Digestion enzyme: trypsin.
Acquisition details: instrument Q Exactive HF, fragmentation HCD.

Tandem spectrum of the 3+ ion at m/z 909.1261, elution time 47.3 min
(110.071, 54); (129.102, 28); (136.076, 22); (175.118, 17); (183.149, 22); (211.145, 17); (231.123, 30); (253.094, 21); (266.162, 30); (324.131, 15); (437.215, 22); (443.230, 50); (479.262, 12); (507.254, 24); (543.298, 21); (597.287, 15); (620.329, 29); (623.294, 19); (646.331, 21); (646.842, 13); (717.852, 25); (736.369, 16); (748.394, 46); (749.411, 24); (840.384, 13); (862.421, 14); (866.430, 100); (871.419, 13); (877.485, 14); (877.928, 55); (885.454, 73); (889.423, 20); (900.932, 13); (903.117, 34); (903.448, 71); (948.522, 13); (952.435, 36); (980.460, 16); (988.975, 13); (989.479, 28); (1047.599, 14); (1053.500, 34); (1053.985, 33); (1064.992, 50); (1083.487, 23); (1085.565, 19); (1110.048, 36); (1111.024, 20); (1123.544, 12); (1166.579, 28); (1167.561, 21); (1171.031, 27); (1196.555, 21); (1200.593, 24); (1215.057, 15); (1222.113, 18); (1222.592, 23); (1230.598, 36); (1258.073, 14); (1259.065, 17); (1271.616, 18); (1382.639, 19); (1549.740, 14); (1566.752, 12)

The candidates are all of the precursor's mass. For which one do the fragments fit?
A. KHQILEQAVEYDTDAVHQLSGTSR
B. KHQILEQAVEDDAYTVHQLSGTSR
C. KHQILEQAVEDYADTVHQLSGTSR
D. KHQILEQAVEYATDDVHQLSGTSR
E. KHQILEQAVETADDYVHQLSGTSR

Answer: C (KHQILEQAVEDYADTVHQLSGTSR). Counting the matched b and y ions gives 20 for A, 23 for B, 25 for C, 19 for D and 19 for E.

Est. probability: 99%
Annotation: 110.071 [immonium H], 136.076 [immonium Y], 175.118 [y1+], 266.162 [b2+], 443.230 [y8++], 507.254 [y5+], 543.298 [y10++], 620.329 [y6+], 646.331 [b11++], 717.852 [y13++], 748.394 [y7+], 862.421 [b15-H2O++], 871.419 [b15++], 877.485 [b7+], 885.454 [y8+], 889.423 [y16++], 903.117 [precursor-H2O+++], 903.448 [precursor-NH3+++], 948.522 [b8+], 980.460 [y18-NH3++], 988.975 [y18++], 989.479 [b17++], 1047.599 [b9+], 1053.500 [b18++], 1085.565 [y10+], 1110.048 [b19++], 1166.579 [y21++], 1200.593 [y11+], 1222.113 [y22-NH3++], 1230.598 [y22++], 1271.616 [y12+], 1549.740 [y14+]
Probably mixed in: HDALWIDM[Oxidation]NEVANFK, 2+, precursor 909.93. Ions: 253.094 [b2+], 324.131 [b3+], 437.215 [b4+], 479.262 [y4+], 623.294 [b5+], 1196.555 [y10+], 1382.639 [y11+], 1566.752 [y13+]